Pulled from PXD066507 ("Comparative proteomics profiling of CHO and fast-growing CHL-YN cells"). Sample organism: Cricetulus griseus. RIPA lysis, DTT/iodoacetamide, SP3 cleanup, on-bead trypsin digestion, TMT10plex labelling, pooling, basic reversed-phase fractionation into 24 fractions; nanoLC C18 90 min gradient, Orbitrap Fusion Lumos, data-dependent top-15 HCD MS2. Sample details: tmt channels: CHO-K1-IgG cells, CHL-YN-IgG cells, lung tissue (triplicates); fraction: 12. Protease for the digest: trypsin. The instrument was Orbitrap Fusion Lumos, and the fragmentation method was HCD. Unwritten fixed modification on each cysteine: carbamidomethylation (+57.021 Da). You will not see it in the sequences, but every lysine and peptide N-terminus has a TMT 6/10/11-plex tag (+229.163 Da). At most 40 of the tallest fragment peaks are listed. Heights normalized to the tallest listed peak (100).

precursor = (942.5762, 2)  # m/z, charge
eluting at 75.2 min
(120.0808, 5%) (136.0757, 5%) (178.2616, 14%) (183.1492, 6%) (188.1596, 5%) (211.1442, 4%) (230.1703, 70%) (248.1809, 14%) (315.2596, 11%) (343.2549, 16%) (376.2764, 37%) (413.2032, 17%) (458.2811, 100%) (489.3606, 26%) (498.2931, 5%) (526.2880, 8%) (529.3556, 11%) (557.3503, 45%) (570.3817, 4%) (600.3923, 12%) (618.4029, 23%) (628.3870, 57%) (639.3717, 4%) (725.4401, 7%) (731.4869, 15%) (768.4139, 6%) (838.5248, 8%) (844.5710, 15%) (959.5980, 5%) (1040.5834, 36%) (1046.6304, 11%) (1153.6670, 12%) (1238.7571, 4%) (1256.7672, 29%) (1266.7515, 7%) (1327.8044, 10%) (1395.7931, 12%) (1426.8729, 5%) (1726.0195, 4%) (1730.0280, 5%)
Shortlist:
1. LDVAPISDIIEIK [99%]
Mods: only the fixed ones
Chemical formula: C81[13C]8H152N16[15N]2O25
Theoretical neutral mass: 1883.1385 Da
Matched intensity: 90%
Cleavages seen: 12 of 12
Order not shown by the fragments: none
Explained peaks:
183.15,internal PI-CO
211.14,internal PI
230.17,cleaved tag
315.26,a1
343.25,b1
376.28,y1
413.20,internal PISD
458.28,b2
489.36,y2
526.29,internal PISDI
529.36,a3
557.35,b3
600.39,y3-H2O
618.40,y3
628.39,b4
639.37,internal PISDII
725.44,b5
731.49,y4
838.52,b6
844.57,y5
959.60,y6
1040.58,b8
1046.63,y7
1153.67,b9
1238.76,y9-H2O
1256.77,y9
1266.75,b10
1327.80,y10
1395.79,b11
1426.87,y11